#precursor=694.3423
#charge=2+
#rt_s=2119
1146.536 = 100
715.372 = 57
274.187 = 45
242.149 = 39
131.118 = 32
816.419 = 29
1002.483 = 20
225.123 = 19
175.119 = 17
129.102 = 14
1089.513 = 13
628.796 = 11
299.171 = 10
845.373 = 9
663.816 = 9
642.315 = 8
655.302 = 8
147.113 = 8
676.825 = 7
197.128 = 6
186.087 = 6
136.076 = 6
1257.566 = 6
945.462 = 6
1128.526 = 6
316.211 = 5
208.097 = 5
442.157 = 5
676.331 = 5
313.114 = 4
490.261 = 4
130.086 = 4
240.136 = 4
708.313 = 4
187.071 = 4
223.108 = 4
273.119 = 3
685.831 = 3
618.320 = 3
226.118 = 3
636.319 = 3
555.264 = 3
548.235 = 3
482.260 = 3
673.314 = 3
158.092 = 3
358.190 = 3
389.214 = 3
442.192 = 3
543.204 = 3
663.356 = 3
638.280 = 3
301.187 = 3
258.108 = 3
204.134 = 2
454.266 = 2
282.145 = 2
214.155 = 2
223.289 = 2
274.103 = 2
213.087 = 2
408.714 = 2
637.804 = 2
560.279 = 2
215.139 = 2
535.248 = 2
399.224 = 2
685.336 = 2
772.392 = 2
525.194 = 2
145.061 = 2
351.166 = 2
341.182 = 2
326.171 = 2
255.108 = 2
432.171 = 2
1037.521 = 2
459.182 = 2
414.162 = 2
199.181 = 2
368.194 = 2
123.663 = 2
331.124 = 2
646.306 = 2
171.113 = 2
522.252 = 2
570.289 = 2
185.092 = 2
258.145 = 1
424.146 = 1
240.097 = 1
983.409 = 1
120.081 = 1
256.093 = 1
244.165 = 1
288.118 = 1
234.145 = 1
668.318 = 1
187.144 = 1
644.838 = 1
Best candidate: LQGSGETPQTDVR
Probability: 99%
Also possible: none close
Modified residues: none
Chemical formula: C56H94N18O23
Theoretical neutral mass: 1386.6739 Da
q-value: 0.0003
From protein: Neutral alpha-glucosidase AB (GANAB, Q14697)
Protein's organism: Homo sapiens
Order not fixed by the main ion series: none
Explained peaks: int. GS 145.06; y1-NH3 158.09; y1 175.12; int. QG 186.09; int. GE 187.07; a2 214.16; b2-NH3 225.12; int. PQ 226.12; b2 242.15; int. QGS-H2O 255.11; int. SGE-H2O 256.09; int. QGS 273.12; int. SGE 274.10; y2 274.19; b3-NH3 282.15; int. GET 288.12; b3 299.17; int. GSGE 331.12; y6^2 358.19; b4-H2O 368.19; y3 389.21; y7^2 408.71; int. PQTD 442.19; y4 490.26; y5 618.32; y12-H2O^2 628.80; y12^2 637.80; b7-H2O 655.30; b7 673.31; p-H2O^2 685.34; p-NH3^2 685.83; y6 715.37; y7 816.42; y8 945.46; y9 1002.48; y10 1089.51; y11-H2O 1128.53; y11 1146.54; y12-NH3 1257.57

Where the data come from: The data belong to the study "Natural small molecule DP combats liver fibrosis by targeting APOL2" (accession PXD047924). The sample originates from Homo sapiens. Recorded for this sample: strain: LX-2; material: hepatic stellate cell lysate (in vitro labeling); comparison: 10 µM DP-PT probe versus 10 µM DP-PT probe plus 50 µM DP. Protease: trypsin. Acquisition: HCD on Q Exactive.